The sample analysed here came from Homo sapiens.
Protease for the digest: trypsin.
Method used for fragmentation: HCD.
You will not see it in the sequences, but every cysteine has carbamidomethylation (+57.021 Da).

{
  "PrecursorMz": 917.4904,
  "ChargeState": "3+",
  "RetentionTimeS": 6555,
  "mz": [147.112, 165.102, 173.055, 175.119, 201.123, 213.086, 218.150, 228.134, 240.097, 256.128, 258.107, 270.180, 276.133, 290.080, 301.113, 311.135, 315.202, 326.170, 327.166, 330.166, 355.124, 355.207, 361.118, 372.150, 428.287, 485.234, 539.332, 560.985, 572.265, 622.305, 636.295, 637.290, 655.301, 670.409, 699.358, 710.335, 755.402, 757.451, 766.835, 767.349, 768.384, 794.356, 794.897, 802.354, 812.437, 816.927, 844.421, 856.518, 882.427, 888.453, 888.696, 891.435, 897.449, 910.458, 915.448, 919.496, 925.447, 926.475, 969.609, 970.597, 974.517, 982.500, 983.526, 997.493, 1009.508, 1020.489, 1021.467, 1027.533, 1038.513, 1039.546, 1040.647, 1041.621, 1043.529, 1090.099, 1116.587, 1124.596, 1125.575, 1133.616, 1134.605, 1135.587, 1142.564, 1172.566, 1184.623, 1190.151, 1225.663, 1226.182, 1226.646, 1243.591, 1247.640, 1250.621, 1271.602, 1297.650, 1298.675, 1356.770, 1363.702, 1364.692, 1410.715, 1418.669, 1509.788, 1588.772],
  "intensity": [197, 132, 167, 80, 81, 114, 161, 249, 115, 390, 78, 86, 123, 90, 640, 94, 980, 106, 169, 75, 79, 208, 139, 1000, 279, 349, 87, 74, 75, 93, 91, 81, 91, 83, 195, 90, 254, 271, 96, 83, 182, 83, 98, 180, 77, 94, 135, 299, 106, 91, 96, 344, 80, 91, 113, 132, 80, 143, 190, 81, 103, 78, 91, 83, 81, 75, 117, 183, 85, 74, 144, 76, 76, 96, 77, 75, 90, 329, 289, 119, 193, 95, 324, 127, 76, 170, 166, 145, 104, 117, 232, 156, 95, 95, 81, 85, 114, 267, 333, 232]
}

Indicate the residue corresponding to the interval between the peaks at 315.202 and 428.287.
The peaks are 113.085 apart, matching leucine or isoleucine (L/I) with residue mass 113.084.

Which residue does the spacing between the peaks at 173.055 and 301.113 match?
That is a gap of 128.058, so it matches glutamine (Q) (residue mass 128.059).

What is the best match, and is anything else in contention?
[+43.0058]-EQALSTLQLEHTSTQALVSELLPAK
Reliability: 99%

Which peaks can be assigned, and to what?
y1 147.112; b1 173.055; y2-NH3 201.123; y2 218.150; b2 301.113; y3 315.202; SEL internal 330.166; b3-NH3 355.124; b3 372.150; y4 428.287; b4 485.234; b5 572.265; b6-H2O 655.301; y6 670.409; y7 757.451; b7-H2O 768.384; y8 856.518; b16-H2O²⁺ 882.427; b16²⁺ 891.435; y18-NH3²⁺ 974.517; b9 1027.533; y20²⁺ 1090.099; y21²⁺ 1133.616; y22²⁺ 1190.151; y13 1356.770

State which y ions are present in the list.
y1, y2, y3, y4, y6, y7, y8, y13, y20, y21 and y22.

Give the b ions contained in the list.
b1, b2, b3, b4, b5, b9 and b16.

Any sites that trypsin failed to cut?
Zero.

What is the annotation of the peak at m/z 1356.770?
The ion observed at m/z 1356.770 is y13. It represents the last 13 residues (STQALVSELLPAK), charge 1+.